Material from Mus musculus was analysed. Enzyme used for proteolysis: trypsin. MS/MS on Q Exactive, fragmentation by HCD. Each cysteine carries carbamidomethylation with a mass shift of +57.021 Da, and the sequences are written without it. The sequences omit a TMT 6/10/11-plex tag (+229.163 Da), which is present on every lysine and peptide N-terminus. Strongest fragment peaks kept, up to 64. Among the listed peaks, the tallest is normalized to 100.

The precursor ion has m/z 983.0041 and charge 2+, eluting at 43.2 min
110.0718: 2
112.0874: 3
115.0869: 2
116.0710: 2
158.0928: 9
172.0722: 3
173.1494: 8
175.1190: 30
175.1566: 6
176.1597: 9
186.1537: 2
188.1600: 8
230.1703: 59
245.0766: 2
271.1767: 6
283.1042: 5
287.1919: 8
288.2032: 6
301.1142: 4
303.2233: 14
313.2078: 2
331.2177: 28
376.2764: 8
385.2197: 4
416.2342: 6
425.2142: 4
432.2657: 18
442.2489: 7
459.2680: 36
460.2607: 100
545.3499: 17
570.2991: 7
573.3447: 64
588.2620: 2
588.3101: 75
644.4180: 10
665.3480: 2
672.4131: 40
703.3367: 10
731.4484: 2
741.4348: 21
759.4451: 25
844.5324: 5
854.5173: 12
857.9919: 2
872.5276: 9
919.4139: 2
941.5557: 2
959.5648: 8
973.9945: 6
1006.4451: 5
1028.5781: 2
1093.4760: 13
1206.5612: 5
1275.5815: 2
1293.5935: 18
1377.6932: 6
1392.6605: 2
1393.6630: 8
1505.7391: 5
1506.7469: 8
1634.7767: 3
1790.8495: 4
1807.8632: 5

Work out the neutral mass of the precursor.
A neutral mass of 1963.994 Da follows from (m/z − 1.00728) × 2.

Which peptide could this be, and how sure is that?
TELVSISSSEDEGNLR
Confidence in the match: secure, 99%
Alternatives: n/a

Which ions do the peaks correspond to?
112.0874 (immonium R-NH3) | 158.0928 (y1-NH3) | 172.0722 (internal GN) | 175.1190 (y1) | 230.1703 (tag ion) | 245.0766 (internal ED) | 271.1767 (y2-NH3) | 283.1042 (internal EGN-H2O) | 288.2032 (y2) | 301.1142 (internal EGN) | 303.2233 (a1) | 331.2177 (b1) | 385.2197 (y3-NH3) | 432.2657 (a2) | 442.2489 (b2-H2O) | 459.2680 (y4) | 460.2607 (b2) | 545.3499 (a3) | 570.2991 (y5-H2O) | 573.3447 (b3) | 588.3101 (y5) | 644.4180 (a4) | 672.4131 (b4) | 703.3367 (y6) | 731.4484 (a5) | 741.4348 (b5-H2O) | 759.4451 (b5) | 844.5324 (a6) | 854.5173 (b6-H2O) | 872.5276 (b6) | 919.4139 (y8) | 941.5557 (b7-H2O) | 959.5648 (b7) | 973.9945 (parent-H2O++) | 1006.4451 (y9) | 1028.5781 (b8-H2O) | 1093.4760 (y10) | 1206.5612 (y11) | 1275.5815 (y12-H2O) | 1293.5935 (y12) | 1377.6932 (b11) | 1392.6605 (y13) | 1505.7391 (y14) | 1506.7469 (b12) | 1634.7767 (y15)

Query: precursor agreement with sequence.
The theoretical m/z is 983.0023, which gives an error of +1.8 ppm.

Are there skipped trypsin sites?
Zero missed sites.

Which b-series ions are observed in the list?
b1, b2, b3, b4, b5, b6, b7, b11 and b12.